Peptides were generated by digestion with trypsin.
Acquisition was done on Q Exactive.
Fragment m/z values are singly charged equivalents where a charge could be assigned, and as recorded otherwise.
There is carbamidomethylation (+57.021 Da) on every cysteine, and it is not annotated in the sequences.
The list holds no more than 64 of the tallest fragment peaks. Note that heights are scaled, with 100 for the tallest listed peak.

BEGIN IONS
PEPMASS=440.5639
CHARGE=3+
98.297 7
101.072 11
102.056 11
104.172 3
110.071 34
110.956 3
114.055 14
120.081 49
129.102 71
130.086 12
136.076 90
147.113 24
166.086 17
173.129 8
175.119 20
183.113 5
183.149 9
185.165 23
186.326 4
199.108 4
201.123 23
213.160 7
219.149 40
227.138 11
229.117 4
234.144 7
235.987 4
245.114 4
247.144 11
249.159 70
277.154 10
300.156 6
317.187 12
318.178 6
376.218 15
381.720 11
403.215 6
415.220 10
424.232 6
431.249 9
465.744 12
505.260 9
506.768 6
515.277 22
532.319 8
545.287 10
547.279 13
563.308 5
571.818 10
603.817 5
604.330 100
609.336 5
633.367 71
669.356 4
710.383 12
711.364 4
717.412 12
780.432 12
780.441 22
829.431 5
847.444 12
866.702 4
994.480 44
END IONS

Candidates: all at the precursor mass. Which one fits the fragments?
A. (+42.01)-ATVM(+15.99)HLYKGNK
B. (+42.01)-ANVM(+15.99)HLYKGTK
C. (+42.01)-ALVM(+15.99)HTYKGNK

(+42.01)-ALVM(+15.99)HTYKGNK, listed as C.

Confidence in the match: confident, 99%
Fragment annotation:
Y immonium	136.076
y1-H2O	129.102
y8	994.480
H immonium	110.071
y1	147.113
y9-CH4SO^2	515.277
b1	114.055
y9^2	547.279
y7	847.444
y6	710.383
y1-NH3	130.086
b2	227.138
y10-CH4SO^2	571.818
y7-H2O^2	415.220
y3	318.178
y10^2	603.817
y7-H2O	829.431
y5	609.336